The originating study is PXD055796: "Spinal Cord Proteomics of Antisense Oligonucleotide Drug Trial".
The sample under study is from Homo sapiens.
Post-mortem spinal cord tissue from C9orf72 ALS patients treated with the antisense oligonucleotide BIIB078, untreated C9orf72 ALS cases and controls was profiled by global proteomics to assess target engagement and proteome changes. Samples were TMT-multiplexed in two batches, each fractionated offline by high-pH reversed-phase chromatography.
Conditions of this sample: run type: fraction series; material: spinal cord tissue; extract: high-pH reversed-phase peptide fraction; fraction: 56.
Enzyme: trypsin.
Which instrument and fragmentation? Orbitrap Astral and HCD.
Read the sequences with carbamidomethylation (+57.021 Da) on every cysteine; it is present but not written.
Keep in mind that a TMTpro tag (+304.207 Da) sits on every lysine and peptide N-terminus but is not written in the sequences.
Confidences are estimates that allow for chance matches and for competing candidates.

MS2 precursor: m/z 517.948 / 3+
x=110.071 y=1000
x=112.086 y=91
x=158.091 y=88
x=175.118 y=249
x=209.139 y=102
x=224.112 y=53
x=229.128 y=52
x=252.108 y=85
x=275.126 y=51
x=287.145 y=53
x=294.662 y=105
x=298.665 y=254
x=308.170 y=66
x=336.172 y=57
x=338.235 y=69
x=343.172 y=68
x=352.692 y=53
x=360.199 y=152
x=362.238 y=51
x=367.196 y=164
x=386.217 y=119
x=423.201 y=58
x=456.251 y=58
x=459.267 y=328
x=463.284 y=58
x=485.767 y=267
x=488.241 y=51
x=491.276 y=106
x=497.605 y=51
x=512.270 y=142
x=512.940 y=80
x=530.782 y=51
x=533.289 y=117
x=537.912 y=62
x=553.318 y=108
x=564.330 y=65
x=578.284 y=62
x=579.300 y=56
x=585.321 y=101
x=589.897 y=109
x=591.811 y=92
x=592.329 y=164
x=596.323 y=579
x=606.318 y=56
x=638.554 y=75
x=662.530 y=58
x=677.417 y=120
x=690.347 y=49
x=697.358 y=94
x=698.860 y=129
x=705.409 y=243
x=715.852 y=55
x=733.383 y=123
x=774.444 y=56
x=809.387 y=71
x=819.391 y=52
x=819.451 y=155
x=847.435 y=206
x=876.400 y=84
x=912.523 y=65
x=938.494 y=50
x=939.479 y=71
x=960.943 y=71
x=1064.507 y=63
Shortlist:
* GETLNHHVNAR - almost certain
Modified residues: only the fixed ones; Formula: C59[13C]7H107N21[15N]2O20; Calculated mass: 1550.8238 Da; Share of listed intensity explained: 63%; Species: Homo sapiens; Measured neutral mass: 1550.822 Da; Order not shown by the fragments: N9-A10
Fragment ions: imm. H (110.071), imm. R-NH3 (112.086), y1-NH3 (158.091), y1 (175.118), int NH-CO (224.112), y2-NH3 (229.128), int NH (252.108), int HH (275.126), y5++ (298.665), y3-NH3 (343.172), y3 (360.199), b1 (362.238), y6++ (367.196), y4 (459.267), a2 (463.284), b2 (491.276), prec-NH3+++ (512.270), a3 (564.330), y5-NH3 (579.300), b3 (592.329), y5 (596.323), a4 (677.417), b4 (705.409), y6 (733.383), b5 (819.451), y7 (847.435), b6-H2O (938.494), b6-NH3 (939.479)